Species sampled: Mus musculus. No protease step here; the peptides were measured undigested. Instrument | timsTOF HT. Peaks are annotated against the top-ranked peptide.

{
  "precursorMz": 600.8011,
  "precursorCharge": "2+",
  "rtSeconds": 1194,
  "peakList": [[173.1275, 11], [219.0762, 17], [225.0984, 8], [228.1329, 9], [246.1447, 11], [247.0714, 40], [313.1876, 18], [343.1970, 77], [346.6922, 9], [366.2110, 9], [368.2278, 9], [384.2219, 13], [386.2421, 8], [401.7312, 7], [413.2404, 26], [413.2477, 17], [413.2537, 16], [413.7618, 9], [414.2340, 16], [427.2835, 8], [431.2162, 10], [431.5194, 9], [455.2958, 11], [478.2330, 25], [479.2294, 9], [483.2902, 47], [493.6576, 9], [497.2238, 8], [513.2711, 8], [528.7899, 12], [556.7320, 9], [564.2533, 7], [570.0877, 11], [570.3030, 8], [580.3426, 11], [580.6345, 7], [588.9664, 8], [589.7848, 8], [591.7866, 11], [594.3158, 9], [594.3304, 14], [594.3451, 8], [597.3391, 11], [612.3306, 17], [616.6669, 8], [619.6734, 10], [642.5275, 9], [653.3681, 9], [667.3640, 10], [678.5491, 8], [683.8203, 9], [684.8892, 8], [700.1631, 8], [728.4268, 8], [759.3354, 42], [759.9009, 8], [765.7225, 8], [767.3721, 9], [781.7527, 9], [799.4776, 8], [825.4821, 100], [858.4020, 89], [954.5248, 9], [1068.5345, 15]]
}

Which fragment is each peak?
  246.1447 y2 +LN
  343.1970 y3 +P
  728.4268 y7
  825.4821 y8 +P
  413.2477 y8^2
  954.5248 y9 +E
  247.0714 b2 +DM
  759.3354 b7
  858.4020 b8 +V
  478.2330 b9^2 +P
  1068.5345 b10 +L
  228.1329 y2-H2O
  219.0762 a2
  591.7866 precursor-H2O^2
  313.1876 internal-PSK
  384.2219 internal-PSKA
  386.2421 internal-SKAV
  483.2902 internal-PSKAV
  580.3426 internal-PSKAVP

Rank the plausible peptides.
DMEPSKAVPLN
Probability correct: 0.99
Next best: n/a

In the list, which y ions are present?
y2, y3, y7, y8 and y9.